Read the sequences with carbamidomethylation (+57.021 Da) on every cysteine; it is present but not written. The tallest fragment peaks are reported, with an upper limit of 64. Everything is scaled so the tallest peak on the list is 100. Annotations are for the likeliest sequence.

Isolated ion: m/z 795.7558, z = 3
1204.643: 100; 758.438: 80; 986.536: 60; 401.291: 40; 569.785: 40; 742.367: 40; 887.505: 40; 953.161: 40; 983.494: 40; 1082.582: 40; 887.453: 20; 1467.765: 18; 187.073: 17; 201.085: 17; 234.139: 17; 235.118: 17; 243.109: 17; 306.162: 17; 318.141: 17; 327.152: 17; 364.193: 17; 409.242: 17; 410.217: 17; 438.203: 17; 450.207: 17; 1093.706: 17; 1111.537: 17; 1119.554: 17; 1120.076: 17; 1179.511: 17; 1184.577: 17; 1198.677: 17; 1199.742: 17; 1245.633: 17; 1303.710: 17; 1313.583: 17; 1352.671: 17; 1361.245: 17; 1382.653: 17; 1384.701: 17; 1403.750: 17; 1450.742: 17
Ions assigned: 401.29 [y3 +LLR], 758.44 [y6 +EEV], 887.51 [y7 +E], 986.54 [y8 +V], 1204.64 [y10 +SM], 1303.71 [y11 +V], 364.19 [b6^2+], 983.49 [b8 +QQ], 1082.58 [b9 +V], 1382.65 [b12-NH3]
Best hit: FITLDHQQVVSMVEEEVLLR (prob. 0.90)
Calculated monoisotopic mass: 2384.2410 Da
Intensity explained: 42%
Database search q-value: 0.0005
Measured neutral mass: 2384.246 Da

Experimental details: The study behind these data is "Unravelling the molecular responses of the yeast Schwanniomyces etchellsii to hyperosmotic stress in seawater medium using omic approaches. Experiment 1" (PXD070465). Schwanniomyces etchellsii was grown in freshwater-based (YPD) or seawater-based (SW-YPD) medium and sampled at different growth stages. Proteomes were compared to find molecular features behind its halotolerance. The sample: organism: Schwanniomyces etchellsii; strain: CECT 11406; material: yeast cells. Digest: trypsin. For these measurements the instrument was TripleTOF 6600+.